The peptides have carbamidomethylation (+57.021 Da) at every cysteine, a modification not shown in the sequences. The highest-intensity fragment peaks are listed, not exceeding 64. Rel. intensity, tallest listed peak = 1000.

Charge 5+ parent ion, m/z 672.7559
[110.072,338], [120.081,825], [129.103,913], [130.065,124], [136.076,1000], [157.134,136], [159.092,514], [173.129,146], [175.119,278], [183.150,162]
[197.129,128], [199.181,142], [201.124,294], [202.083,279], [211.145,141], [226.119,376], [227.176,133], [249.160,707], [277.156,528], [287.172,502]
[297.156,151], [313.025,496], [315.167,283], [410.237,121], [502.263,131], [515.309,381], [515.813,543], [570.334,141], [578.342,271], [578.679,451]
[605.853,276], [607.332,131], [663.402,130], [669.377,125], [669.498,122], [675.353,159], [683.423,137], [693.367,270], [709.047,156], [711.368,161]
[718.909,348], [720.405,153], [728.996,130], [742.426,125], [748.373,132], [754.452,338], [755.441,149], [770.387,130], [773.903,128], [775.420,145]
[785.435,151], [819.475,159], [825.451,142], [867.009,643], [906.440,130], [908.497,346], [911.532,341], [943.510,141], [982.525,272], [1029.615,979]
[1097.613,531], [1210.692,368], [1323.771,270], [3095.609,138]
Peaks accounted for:
mz,ion
570.334,y5
683.423,y6
911.532,y8
1097.613,y9
1210.692,y10
605.853,y10^2
1323.771,y11
754.452,y13^2
867.009,y15^2
578.342,y15^3
277.156,b2
711.368,b6
129.103,y1-H2O
693.367,b6-H2O
249.160,a2
173.129,int VT-CO
183.150,int PL-CO
199.181,int II-CO
201.124,int VT
211.145,int PL
226.119,int PQ
227.176,int II
297.156,int PQA
410.237,int PQAI
110.072,Imm-H
120.081,Imm-F
136.076,Imm-Y
159.092,Imm-W
578.679,y15^3 isotope
Leading candidate: YLVTFSPLMDTQDDPQAIIIWDILTGHKK isolated at M+1
Estimated confidence: 90%
Calculated mass: 3357.7319 Da
Protein match: Eukaryotic translation initiation factor 3 subunit B (EIF3B, P55884)
Position in protein: 387-415
Protein's organism: Homo sapiens

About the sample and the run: Taxonomy: Homo sapiens. The digesting enzyme was trypsin. Spectra were acquired by HCD fragmentation.